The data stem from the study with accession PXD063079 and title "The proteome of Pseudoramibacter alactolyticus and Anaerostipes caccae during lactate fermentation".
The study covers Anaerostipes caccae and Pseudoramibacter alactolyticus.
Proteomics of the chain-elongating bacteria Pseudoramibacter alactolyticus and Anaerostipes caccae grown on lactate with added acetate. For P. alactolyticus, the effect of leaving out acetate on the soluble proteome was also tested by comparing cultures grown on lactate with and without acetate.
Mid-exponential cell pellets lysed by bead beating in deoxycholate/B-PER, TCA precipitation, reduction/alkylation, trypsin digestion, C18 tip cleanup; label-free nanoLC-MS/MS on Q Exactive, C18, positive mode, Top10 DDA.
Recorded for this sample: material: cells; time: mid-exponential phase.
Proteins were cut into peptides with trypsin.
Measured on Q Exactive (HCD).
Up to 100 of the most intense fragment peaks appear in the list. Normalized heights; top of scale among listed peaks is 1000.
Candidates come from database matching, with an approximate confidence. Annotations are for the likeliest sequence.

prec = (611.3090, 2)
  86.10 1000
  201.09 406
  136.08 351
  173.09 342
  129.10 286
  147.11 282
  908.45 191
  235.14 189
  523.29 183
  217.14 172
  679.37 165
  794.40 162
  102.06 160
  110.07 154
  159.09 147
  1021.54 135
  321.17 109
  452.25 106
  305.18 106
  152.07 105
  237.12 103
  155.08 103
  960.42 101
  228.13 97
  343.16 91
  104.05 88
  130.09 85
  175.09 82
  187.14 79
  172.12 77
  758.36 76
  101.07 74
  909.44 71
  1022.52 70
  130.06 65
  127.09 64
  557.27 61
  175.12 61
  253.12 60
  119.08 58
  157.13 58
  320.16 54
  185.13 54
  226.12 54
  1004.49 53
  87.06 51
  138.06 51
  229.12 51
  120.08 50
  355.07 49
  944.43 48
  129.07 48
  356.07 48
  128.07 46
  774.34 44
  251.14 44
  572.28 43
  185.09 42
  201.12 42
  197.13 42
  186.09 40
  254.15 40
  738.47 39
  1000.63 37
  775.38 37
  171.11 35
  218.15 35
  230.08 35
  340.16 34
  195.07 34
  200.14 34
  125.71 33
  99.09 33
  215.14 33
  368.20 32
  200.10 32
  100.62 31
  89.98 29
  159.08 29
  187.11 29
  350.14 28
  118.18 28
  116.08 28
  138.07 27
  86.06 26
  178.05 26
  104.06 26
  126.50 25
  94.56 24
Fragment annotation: y1+ (147.11), y2+ (218.15), y3+ (305.18), y4+ (452.25), y5+ (523.29), y7+ (679.37), y8+ (794.40), y9+ (908.45), y10+ (1021.54), b2+ (201.09), y1-H2O+ (129.10), y1-NH3+ (130.09), y2-H2O+ (200.14), y2-NH3+ (201.12), a2+ (173.09), int SA (159.08), int VA (171.11), int LN (228.13), int ND (230.08), int LND (343.16), Imm-L/I (86.10), Imm-N (87.06), Imm-E (102.06), Imm-F (120.08)
ID: AELNDGVAFSAK - very high
Modified residues: none; Molecular formula: C53H84N14O19; Monoisotopic mass: 1220.6037 Da; Error: -0.2 ppm; Explained intensity: 50%; Bonds covered: 9 of 11; Observed mass: 1220.603 Da; Peptide ends: one end was not made by the enzyme